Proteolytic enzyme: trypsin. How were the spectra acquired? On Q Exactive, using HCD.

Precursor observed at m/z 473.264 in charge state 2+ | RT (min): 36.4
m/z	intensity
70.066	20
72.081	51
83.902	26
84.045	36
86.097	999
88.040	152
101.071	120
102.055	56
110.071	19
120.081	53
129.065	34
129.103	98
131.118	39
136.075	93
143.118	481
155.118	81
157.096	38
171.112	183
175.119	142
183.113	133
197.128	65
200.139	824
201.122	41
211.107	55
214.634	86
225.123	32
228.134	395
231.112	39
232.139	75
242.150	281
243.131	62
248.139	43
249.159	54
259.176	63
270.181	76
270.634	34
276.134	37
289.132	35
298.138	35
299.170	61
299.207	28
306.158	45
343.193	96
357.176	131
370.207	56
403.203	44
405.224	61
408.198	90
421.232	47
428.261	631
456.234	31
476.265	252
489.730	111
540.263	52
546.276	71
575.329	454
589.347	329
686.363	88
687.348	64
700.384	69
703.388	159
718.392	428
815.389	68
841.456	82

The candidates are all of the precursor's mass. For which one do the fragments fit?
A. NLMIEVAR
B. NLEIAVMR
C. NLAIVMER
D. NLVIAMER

Answer: B (NLEIAVMR). Per candidate, the matched b and y ions number 4 for A, 8 for B, 4 for C and 3 for D.

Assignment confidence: 99%
Marked peaks: [(175.119, "y(1)+"), (306.158, "y(2)+"), (405.224, "y(3)+"), (476.265, "y(4)+"), (589.347, "y(5)+"), (718.392, "y(6)+"), (228.134, "b(2)+"), (357.176, "b(3)+"), (289.132, "y(2)-NH3+"), (700.384, "y(6)-H2O+"), (211.107, "b(2)-NH3+"), (200.139, "a(2)+"), (143.118, "int. AV-CO"), (171.112, "int. AV"), (225.123, "int. LE-H2O"), (243.131, "int. LE"), (72.081, "Imm-V"), (84.045, "Imm-E-H2O"), (86.097, "Imm-L/I"), (102.055, "Imm-E")]